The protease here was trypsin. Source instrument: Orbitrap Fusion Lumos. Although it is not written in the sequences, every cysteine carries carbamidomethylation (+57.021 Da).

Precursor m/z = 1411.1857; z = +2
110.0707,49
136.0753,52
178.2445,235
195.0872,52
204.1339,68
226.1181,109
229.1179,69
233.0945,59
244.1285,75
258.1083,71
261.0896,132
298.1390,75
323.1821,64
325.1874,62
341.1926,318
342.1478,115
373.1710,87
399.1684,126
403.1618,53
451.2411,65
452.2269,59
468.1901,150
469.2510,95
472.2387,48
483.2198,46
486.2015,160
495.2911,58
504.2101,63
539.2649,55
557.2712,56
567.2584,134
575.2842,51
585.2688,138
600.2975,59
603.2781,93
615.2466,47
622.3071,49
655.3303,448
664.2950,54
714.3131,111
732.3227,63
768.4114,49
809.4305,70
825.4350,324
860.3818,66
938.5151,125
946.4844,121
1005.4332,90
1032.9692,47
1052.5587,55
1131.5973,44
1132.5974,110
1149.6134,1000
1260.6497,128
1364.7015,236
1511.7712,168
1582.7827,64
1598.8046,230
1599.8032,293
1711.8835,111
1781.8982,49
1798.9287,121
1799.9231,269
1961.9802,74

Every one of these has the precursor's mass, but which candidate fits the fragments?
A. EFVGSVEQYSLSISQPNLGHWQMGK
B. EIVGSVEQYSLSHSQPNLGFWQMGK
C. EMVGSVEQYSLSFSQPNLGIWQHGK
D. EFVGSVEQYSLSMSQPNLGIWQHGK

C = EMVGSVEQYSLSFSQPNLGIWQHGK. Looking at matched b and y ions, we get 2 for A, 1 for B, 20 for C and 11 for D.

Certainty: 0.99
Annotation: 1149.6134 y10, 655.3303 y5, 825.4350 y7, 341.1926 y3, 1599.8032 y14 iso1, 1364.7015 y12, 1598.8046 y14, 1511.7712 y13, 486.2015 b5-H2O, 585.2688 b6-H2O, 261.0896 b2, 1260.6497 y11-NH3, 399.1684 b4-H2O, 938.5151 y8, 1798.9287 y16, 342.1478 b3-H2O, 1711.8835 y15, 714.3131 b7-H2O, 1132.5974 y10-NH3, 226.1181 int QP, 469.2510 y4, 603.2781 b6, 1005.4332 b9-H2O, 373.1710 int GSVE, 244.1285 int VGS, 1961.9802 y17, 258.1083 int EQ, 229.1179 int VE, 204.1339 y2, 860.3818 b8, 451.2411 y4-H2O, 323.1821 y3-H2O, 732.3227 b7, 504.2101 b5, 325.1874 int PNL, 233.0945 a2, 452.2269 y4-NH3, 495.2911 int PNLGI, 1052.5587 y9, 136.0753 Imm-Y, 195.0872 int HG, 575.2842 a6, 1781.8982 y16-NH3, 110.0707 Imm-H, 768.4114 y6